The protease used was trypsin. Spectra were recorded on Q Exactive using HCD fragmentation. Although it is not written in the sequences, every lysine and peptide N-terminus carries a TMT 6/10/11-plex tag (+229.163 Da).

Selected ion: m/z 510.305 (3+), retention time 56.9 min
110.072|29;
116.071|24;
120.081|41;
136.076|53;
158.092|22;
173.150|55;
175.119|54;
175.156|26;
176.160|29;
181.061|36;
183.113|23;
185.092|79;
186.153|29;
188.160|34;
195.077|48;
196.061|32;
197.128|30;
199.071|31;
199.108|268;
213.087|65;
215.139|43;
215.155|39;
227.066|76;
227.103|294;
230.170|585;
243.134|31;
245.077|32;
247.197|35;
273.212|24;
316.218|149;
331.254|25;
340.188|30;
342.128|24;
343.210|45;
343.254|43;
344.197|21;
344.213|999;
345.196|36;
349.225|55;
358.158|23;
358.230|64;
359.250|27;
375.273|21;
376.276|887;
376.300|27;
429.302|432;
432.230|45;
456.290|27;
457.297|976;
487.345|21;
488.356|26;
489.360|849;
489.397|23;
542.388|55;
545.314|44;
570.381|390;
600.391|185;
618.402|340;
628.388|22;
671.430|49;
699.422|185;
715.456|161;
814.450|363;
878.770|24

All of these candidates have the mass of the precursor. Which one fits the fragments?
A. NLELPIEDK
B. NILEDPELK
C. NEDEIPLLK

Candidate B: NILEDPELK. b and y ion matches: 4 for A, 10 for B and 3 for C.

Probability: 0.99
Fragment ions: [(344.213, "b(1)"), (457.297, "b(2)"), (376.276, "y(1)"), (489.360, "y(2)"), (230.170, "intact tag"), (429.302, "a(2)"), (570.381, "b(3)"), (814.450, "b(5)"), (618.402, "y(3)"), (227.103, "internal PE"), (199.108, "internal PE-CO"), (600.391, "y(3)-H2O"), (699.422, "b(4)"), (715.456, "y(4)"), (316.218, "a(1)"), (185.092, "internal DP-CO"), (227.066, "internal ED-H2O"), (213.087, "internal DP"), (358.230, "y(4)²⁺"), (349.225, "y(4)-H2O²⁺"), (542.388, "a(3)"), (671.430, "a(4)"), (215.139, "internal LE-CO"), (245.077, "internal ED"), (243.134, "internal LE"), (340.188, "internal PEL"), (359.250, "y(1)-NH3"), (342.128, "internal EDP"), (358.158, "internal LED")]